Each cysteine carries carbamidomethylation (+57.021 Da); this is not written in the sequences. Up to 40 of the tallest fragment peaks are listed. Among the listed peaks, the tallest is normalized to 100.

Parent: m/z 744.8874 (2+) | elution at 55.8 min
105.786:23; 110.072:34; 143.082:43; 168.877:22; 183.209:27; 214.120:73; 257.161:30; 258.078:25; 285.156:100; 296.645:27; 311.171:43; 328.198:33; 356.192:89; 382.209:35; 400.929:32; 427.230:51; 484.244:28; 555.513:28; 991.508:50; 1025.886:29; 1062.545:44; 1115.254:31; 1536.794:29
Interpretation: AAAAAAAGGTAATASDLK
Confidence: 0.90
Modified residues: none
Error: +1.5 ppm
Explained intensity: 55%
Bonds covered: 6 of 17
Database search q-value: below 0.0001
Protein match: Uncharacterized protein (LtaPh_3645900, A0A640KVH9)
Position in protein: 10-27
Measured neutral mass: 1487.760 Da
Residues the ladder does not order: G8-K18
Marked peaks:
b2 143.082
b3 214.120
a4 257.161
b4 285.156
a5 328.198
b5 356.192
b6 427.230
y11 991.508
y12 1062.545

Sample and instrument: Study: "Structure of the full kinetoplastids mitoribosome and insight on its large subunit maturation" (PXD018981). Organisms in this study: Leishmania tarentolae and Trypanosoma cruzi cruzi. Peptides were generated by digestion with trypsin. MS/MS on Q Exactive, fragmentation by HCD.